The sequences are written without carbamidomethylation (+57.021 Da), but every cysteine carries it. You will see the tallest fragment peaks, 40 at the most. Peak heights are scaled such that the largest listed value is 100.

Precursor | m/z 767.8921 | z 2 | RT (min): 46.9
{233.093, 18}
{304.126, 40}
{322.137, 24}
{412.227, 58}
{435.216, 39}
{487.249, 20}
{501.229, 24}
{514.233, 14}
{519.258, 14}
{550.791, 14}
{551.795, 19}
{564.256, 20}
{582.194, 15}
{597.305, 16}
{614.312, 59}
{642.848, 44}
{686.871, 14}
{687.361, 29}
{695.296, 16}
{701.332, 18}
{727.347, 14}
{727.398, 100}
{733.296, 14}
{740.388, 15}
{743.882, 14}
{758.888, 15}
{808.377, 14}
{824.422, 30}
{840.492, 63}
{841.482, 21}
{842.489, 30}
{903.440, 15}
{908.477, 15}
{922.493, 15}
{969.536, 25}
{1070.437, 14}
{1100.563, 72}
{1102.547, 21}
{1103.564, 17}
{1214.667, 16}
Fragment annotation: 412.23 (y3 +HQK); 614.31 (y5 +TT); 727.40 (y6 +L); 840.49 (y7 +L); 969.54 (y8 +E); 1100.56 (y9 +M); 550.79 (y9^2); 642.85 (y11^2 +AL); 322.14 (b3 +YSA); 435.22 (b4 +L); 695.30 (b6 +ME); 808.38 (b7 +L); 597.31 (y5-NH3); 233.09 (b2-H2O); 304.13 (b3-H2O); 903.44 (b8-H2O); 758.89 (prec-H2O^2)
Top candidate: YSALMELLTTHQK
Match confidence: 0.99
Monoisotopic mass: 1533.7861 Da
Precursor mass error: -10.7 ppm
Share of listed intensity explained: 60%
Bond coverage: 8 of 12
Order taken from the database: Y1-S2, H11-K13

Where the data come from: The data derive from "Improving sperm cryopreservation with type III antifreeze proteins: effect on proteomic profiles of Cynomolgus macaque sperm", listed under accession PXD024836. Sample conditions: organism: Macaca fascicularis; material: sperm. Protease: trypsin. The instrument used was timsTOF Pro.